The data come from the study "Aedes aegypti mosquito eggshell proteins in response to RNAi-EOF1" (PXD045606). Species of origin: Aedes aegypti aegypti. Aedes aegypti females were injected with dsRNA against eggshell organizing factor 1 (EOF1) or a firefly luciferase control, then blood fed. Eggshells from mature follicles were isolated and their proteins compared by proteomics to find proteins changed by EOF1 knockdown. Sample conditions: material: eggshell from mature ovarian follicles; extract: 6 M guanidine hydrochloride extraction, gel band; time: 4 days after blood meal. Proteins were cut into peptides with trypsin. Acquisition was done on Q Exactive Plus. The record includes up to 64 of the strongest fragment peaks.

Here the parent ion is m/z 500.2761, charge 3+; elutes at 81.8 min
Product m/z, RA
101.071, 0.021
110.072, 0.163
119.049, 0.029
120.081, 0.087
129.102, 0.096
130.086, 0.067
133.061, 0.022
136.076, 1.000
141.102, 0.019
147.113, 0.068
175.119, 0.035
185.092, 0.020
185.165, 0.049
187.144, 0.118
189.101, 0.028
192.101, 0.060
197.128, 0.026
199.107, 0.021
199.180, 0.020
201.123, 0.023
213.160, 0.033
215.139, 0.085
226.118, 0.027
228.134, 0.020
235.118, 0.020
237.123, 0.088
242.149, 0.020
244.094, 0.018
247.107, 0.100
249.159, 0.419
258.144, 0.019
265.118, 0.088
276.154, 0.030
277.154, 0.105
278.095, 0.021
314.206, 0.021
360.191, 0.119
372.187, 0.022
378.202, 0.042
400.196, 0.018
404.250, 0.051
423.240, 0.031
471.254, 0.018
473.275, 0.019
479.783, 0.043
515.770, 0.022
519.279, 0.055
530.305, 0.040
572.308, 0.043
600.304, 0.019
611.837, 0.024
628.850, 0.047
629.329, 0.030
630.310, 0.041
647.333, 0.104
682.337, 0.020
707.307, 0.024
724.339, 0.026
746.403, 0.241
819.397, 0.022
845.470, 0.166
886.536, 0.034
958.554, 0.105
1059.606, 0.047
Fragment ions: 147.113 -> y1 +K; 276.154 -> y2 +E; 404.250 -> y3 +K; 519.279 -> y4 +D; 647.333 -> y5 +Q; 746.403 -> y6 +V; 845.470 -> y7 +V; 423.240 -> y7++; 958.554 -> y8 +L; 479.783 -> y8++; 1059.606 -> y9 +T; 530.305 -> y9++; 611.837 -> y10++ +Y; 277.154 -> b2 +YL; 129.102 -> y1-H2O; 130.086 -> y1-NH3; 258.144 -> y2-H2O; 629.329 -> y5-H2O; 630.310 -> y5-NH3; 249.159 -> a2; 185.165 -> internal LV-CO; 187.144 -> internal TL-CO; 197.128 -> internal TL-H2O; 213.160 -> internal LV; 215.139 -> internal TL; 228.134 -> internal VQ; 237.123 -> internal YT-CO; 244.094 -> internal QD; 247.107 -> internal YT-H2O; 265.118 -> internal YT; 314.206 -> internal TLV; 360.191 -> internal LYT-H2O; 372.187 -> internal QDK; 378.202 -> internal LYT; 471.254 -> internal VQDK; 101.071 -> imm. Q; 136.076 -> imm. Y
Call: YLYTLVVQDKEK, 99%
Monoisotopic mass: 1497.8079 Da | Precursor mass error: -0.9 ppm | Share of listed intensity explained: 80% | Backbone bonds with an ion: 10 of 11 | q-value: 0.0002 | From protein: Large ribosomal subunit protein eL38 (RpL38, Q1HRT4) | Protein's organism: Aedes aegypti | Measured neutral mass: 1497.806 Da | Order not fixed by the main ion series: Y1-L2